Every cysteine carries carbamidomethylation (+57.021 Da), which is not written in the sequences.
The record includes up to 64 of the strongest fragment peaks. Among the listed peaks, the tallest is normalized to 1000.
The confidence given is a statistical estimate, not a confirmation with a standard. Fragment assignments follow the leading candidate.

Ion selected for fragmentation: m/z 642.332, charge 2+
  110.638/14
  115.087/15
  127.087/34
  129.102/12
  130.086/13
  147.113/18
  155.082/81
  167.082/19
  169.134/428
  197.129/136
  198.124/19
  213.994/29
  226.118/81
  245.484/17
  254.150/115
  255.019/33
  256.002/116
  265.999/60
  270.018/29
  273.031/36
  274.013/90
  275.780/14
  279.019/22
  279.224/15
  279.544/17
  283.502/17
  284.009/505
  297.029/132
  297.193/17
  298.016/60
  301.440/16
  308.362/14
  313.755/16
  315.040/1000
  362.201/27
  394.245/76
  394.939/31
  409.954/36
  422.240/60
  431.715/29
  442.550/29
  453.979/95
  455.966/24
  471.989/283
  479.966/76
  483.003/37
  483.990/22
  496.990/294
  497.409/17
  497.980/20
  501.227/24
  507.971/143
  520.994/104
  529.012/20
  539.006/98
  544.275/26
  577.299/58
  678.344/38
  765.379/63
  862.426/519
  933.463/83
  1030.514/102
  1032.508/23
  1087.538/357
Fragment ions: [(129.10, "y1-H2O+"), (130.09, "y1-NH3+"), (147.11, "y1+"), (169.13, "a2+"), (197.13, "b2+"), (226.12, "int(GPA)"), (254.15, "b3+"), (362.20, "y3+"), (394.25, "a5+"), (422.24, "b5+"), (431.72, "y8++"), (501.23, "int(PSTSQ)"), (544.28, "y11++"), (577.30, "y5+"), (678.34, "y6+"), (765.38, "y7+"), (862.43, "y8+"), (933.46, "y9+"), (1030.51, "y10+"), (1087.54, "y11+")]
Putative peptide: PVGPAPSTSQSQK (confidence 99%)
Formula: C54H90N16O20
Monoisotopic mass: 1282.6517 Da
Matched intensity: 37%
Bond coverage: 9 of 12
From protein: AF4/FMR2 family member 4 (AFF4, Q9UHB7)
Position in protein: 110-122
Observed mass: 1282.649 Da

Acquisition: Taxonomy: Homo sapiens. These are HCD spectra.